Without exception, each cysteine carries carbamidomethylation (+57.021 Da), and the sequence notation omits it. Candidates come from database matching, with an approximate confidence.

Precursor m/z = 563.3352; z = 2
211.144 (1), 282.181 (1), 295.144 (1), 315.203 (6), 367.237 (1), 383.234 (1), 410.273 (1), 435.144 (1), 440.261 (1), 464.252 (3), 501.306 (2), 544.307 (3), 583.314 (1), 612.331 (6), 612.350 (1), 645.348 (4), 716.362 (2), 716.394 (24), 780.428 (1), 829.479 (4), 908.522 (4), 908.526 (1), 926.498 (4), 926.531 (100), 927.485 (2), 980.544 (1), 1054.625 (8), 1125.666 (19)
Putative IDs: {"AKPLATTQPAK": 0.99}
Precursor error: +0.4 ppm
Protein match: Microtubule-associated protein 4 (Map4, P27546)
Taxon: Mus musculus
Measured neutral mass: 1124.656 Da
Order taken from the database: T7-Q8, A10-K11
Peaks accounted for: 211.144 -> PL internal | 282.181 -> PLA internal | 315.203 -> y3 | 410.273 -> b4 | 544.307 -> y5 | 612.331 -> PLATTQ internal | 645.348 -> y6 | 716.394 -> y7 | 829.479 -> y8 | 908.522 -> b9 | 926.531 -> y9 | 1054.625 -> y10 | 1125.666 -> precursor

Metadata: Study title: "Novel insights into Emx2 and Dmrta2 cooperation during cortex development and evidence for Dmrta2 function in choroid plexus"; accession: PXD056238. The biological source of the sample is Mus musculus. RIME immunoprecipitation, on-filter (FASP) digestion with trypsin, nanoUHPLC C18 column 75 um x 25 cm, 200 nl/min, timsTOF Pro PASEF acquisition. Protease used: trypsin. The mass spectrometer was timsTOF Pro.